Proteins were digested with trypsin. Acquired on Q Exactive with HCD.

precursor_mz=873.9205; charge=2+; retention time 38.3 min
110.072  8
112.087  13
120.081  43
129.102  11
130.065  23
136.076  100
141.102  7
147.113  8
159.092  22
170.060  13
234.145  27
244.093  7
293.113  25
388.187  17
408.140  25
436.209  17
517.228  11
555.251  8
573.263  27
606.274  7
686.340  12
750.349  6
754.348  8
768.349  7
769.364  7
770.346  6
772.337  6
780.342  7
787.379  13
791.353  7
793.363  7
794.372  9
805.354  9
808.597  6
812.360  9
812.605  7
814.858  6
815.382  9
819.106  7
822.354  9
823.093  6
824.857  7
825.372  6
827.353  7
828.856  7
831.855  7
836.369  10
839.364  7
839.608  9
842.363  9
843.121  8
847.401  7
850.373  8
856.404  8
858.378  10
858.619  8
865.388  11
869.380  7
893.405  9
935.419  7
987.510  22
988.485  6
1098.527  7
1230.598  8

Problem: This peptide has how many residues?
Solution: 15 residues long.

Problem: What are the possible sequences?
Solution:
- [Gln->pyro-Glu]-QIYEDQLSTLHSDSK | very strong

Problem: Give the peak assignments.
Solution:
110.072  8 imm H
112.087  13 ?
120.081  43 ?
129.102  11 y1-18
130.065  23 ?
136.076  100 imm Y
141.102  7 ?
147.113  8 y1
159.092  22 ?
170.060  13 ?
234.145  27 y2
244.093  7 ?
293.113  25 ?
388.187  17 b3
408.140  25 int YED
436.209  17 y4
517.228  11 b4
555.251  8 y5-18
573.263  27 y5
606.274  7 ?
686.340  12 y6
750.349  6 ?
754.348  8 ?
768.349  7 ?
769.364  7 ?
770.346  6 ?
772.337  6 ?
780.342  7 ?
787.379  13 ?
791.353  7 ?
793.363  7 ?
794.372  9 ?
805.354  9 ?
808.597  6 ?
812.360  9 ?
812.605  7 ?
814.858  6 ?
815.382  9 ?
819.106  7 ?
822.354  9 ?
823.093  6 ?
824.857  7 ?
825.372  6 ?
827.353  7 ?
828.856  7 ?
831.855  7 ?
836.369  10 ?
839.364  7 ?
839.608  9 ?
842.363  9 ?
843.121  8 ?
847.401  7 ?
850.373  8 ?
856.404  8 y8-18
858.378  10 ?
858.619  8 ?
865.388  11 parent-17^2
869.380  7 ?
893.405  9 ?
935.419  7 ?
987.510  22 y9
988.485  6 ?
1098.527  7 y10-17
1230.598  8 y11

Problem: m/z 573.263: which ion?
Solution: It is y5 at m/z 573.263: the last 5 residues (HSDSK), charge 1+.

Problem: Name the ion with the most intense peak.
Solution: Assignment for m/z 136.076: imm Y, i.e. the immonium ion of tyrosine.

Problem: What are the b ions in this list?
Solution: b3 and b4.

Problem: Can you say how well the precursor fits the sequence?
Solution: The calculated m/z equals 873.9127; accordingly, the error equals +8.9 ppm.